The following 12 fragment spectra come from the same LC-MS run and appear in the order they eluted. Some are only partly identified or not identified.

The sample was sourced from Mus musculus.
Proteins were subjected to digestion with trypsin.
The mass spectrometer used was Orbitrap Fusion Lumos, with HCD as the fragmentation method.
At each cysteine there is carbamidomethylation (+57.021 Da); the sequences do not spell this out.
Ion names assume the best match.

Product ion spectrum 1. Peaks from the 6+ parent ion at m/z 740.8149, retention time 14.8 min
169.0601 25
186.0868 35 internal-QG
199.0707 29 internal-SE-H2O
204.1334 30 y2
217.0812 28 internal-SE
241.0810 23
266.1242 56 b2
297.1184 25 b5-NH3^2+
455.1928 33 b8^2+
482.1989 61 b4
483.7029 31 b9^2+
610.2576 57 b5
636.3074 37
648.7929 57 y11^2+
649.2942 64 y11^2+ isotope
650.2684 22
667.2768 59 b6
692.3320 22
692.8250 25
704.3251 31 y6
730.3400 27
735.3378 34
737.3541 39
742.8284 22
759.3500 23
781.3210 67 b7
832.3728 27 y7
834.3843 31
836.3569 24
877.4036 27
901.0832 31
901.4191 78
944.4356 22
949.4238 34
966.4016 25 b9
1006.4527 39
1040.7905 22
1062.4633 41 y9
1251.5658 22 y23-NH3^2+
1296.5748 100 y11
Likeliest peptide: HQSEQGNQGQESDS[Phospho]EAEGEDKAAGSKEHIPHTEQQDQEGK, 30%; HQSEQGNQGQES[Phospho]DSEAEGEDKAAGSKEHIPHTEQQDQEGK, 30%; HQSEQGNQGQESDSEAEGEDKAAGS[Phospho]KEHIPHTEQQDQEGK, 25%
Positional isomers that this scan does not fully resolve.

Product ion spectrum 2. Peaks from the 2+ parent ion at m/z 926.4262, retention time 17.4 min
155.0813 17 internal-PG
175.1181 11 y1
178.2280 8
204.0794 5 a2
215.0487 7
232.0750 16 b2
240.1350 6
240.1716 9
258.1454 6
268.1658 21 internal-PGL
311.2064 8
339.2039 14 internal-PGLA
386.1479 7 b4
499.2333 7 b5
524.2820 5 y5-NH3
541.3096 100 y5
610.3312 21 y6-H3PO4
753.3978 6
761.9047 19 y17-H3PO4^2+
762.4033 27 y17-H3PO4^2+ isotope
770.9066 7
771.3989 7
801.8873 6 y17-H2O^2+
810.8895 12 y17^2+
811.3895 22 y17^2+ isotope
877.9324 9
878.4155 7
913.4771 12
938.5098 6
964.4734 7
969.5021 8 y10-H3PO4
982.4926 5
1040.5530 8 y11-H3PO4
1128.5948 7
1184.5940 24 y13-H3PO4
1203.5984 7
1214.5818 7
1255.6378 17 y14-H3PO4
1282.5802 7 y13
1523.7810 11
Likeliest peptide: ACPGLAGSASGSKS[Phospho]PPATR, 95%
Order taken from the database: A1-C2, P3-G4, G7-S14, P15-T18

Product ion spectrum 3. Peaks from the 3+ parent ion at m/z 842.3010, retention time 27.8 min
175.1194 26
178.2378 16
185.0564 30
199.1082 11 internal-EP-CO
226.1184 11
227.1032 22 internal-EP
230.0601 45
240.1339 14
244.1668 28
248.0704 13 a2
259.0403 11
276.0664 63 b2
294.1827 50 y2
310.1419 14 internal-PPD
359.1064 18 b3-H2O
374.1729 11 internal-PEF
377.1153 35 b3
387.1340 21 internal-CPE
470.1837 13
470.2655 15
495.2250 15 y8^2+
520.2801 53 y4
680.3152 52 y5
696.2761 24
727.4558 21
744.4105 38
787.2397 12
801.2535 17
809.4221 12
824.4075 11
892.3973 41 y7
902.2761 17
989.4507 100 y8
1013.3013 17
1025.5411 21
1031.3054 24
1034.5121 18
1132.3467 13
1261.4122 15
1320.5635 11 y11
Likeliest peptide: CDTEDDCGDHSDEPPDCPEFK, 90%
Order taken from the database: C1-D2, E4-H10, S11-E13, P15-D16, P18-E19, F20-K21

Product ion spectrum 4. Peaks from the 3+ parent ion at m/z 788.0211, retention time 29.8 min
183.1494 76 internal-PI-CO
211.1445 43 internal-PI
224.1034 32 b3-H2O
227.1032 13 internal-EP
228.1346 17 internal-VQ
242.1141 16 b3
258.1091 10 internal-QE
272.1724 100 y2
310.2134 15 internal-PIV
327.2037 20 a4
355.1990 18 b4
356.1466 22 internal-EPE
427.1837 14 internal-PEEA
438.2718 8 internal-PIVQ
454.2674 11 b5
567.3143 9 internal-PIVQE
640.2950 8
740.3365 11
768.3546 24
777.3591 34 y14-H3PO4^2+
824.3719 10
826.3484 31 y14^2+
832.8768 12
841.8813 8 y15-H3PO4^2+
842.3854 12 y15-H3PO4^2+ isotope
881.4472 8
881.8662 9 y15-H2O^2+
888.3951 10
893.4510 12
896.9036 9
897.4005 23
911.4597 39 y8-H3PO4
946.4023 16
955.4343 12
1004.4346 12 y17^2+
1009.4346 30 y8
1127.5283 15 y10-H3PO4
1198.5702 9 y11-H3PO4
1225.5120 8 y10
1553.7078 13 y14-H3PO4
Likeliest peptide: GSPIVQEPEEASEPKEESS[Phospho]PR, 80%; GSPIVQEPEEASEPKEES[Phospho]SPR, 10%
Positional isomers that this scan does not fully resolve.

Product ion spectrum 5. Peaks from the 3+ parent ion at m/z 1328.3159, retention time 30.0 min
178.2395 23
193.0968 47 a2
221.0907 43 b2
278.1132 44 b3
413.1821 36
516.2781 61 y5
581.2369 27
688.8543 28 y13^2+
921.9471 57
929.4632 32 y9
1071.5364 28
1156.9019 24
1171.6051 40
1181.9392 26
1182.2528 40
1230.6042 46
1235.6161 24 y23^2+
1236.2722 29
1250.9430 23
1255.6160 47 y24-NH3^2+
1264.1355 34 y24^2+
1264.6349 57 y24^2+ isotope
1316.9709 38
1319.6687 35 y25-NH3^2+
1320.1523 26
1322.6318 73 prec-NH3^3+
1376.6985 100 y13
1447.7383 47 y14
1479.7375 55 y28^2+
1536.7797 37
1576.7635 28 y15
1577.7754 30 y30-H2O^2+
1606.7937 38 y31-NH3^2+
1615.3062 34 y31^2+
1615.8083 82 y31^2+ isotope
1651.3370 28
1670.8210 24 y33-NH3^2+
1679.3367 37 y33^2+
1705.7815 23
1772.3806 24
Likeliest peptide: GYGYGQGAGTLSTDKGESLGIKHEEAPGHRPTTNPNASK, 90%
Order taken from the database: G1-Y2, Y4-Q6, G7-A8, G9-L11, S12-K15, E17-E24, P27-R30, P31-N34, P35-K39

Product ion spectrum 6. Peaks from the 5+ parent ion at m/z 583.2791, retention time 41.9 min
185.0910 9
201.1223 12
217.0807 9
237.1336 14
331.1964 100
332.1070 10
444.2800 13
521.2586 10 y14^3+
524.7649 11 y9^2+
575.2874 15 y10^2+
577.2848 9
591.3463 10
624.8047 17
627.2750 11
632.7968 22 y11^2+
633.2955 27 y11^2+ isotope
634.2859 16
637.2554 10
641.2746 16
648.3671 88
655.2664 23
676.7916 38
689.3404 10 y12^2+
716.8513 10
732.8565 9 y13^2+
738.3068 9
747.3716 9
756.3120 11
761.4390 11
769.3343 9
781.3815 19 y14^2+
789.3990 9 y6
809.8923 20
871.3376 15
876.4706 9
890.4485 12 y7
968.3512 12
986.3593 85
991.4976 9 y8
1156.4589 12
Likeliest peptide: KDNGEFSHHDLAPSLDTGTTEEDRLK, 90%
Order taken from the database: K1-A12, E21-K26

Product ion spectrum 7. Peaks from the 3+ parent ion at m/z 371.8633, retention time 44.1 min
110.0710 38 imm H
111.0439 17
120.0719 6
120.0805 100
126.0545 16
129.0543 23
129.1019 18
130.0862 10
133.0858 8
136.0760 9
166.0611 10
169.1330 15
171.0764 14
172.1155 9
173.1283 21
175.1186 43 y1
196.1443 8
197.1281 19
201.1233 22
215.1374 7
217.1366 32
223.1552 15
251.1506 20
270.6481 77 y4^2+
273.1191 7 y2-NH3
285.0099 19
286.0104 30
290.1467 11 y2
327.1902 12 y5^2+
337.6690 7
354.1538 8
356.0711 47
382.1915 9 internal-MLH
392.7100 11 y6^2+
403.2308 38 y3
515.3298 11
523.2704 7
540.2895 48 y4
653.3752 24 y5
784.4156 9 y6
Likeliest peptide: ESLMLHLDR, 99%
Order taken from the database: E1-L3

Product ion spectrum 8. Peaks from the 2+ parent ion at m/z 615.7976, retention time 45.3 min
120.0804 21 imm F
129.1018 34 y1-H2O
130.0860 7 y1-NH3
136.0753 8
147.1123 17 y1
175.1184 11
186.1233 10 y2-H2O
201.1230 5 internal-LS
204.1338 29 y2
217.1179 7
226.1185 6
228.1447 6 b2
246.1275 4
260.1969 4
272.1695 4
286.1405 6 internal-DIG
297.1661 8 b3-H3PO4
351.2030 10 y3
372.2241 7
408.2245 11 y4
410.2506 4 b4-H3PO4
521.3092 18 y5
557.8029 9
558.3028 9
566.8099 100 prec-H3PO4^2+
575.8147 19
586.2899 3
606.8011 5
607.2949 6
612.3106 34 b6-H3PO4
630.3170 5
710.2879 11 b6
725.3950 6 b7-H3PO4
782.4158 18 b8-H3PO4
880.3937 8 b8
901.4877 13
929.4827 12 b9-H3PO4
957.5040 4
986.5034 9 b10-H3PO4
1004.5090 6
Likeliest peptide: RAS[Phospho]LSDIGFGK, 90%; RASLS[Phospho]DIGFGK, 5%
Positional isomers that this scan does not fully resolve.
Order taken from the database: R1-A2, S3-D6

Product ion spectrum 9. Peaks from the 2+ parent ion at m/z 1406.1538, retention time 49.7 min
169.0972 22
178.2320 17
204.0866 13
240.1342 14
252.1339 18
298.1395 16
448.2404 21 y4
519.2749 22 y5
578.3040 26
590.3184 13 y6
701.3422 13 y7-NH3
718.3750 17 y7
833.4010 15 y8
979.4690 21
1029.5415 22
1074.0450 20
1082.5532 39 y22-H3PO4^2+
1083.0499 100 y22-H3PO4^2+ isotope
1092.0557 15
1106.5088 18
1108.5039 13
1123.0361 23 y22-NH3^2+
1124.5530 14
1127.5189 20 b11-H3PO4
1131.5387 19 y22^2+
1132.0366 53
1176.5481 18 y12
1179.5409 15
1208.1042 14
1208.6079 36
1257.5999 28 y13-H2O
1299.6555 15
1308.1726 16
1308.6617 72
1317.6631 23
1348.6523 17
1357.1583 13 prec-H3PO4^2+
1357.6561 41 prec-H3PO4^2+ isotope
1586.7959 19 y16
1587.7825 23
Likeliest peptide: T[Phospho]VPATPPRTGS[Phospho]PLTVATGNDQAATEAK, 60%; TVPAT[Phospho]PPRTGS[Phospho]PLTVATGNDQAATEAK, 25%; T[Phospho]VPATPPRT[Phospho]GSPLTVATGNDQAATEAK, 5%
Positional isomers that this scan does not fully resolve.

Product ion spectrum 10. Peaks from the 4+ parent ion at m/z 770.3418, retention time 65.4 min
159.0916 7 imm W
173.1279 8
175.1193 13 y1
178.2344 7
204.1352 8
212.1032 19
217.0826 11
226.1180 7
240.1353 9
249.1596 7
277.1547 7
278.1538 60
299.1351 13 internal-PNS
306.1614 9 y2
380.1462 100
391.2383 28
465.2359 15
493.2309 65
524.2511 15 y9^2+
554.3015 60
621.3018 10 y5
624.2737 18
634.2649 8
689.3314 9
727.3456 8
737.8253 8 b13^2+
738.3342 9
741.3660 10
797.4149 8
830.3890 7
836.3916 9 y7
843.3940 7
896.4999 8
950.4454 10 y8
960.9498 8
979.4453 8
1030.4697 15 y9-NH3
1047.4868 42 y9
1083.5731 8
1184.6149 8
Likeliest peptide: TGTWS[Phospho]PERGPPIDMPNSQPNSQSVEMR, 65%; T[Phospho]GTWSPERGPPIDMPNSQPNSQSVEMR, 15%; TGT[Phospho]WSPERGPPIDMPNSQPNSQSVEMR, 10%
Positional isomers that this scan does not fully resolve.

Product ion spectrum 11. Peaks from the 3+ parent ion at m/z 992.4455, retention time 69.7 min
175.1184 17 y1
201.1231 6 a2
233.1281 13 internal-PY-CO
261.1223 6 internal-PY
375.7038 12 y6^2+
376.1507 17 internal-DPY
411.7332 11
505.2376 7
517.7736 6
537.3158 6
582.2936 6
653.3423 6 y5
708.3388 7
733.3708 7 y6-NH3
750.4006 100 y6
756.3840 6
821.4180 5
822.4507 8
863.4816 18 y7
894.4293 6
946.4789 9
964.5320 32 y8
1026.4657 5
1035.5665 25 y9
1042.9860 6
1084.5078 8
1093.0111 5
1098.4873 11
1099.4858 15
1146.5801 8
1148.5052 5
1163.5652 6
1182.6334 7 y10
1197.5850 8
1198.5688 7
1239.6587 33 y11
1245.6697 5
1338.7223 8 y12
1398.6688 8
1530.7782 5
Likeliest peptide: LDPYDS[Phospho]SEDDKEYVGFATLPNQVHR, 25%; LDPYDSS[Phospho]EDDKEYVGFATLPNQVHR, 25%; LDPYDSSEDDKEY[Phospho]VGFATLPNQVHR, 25%; LDPY[Phospho]DSSEDDKEYVGFATLPNQVHR, 15%
Positional isomers that this scan does not fully resolve.

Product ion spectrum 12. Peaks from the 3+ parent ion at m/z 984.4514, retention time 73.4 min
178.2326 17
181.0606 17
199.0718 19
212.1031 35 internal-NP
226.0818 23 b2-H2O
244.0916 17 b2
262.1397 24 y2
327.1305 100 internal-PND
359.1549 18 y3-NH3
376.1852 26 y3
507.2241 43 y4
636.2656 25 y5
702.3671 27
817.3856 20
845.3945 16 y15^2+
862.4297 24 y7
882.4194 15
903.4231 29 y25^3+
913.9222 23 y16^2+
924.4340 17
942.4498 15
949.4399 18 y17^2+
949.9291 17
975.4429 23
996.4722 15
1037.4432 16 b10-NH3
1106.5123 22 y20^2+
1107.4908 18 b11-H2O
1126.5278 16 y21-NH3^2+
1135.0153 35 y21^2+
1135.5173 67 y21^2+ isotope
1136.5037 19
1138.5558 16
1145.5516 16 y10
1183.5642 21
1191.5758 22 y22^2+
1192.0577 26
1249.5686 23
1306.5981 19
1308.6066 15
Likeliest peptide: ENPNDLGGWAAHGDRESPADLLEMNDK, 99%
Order taken from the database: E1-N2, P3-D5, G8-A10, G13-S17, P18-D20, D26-K27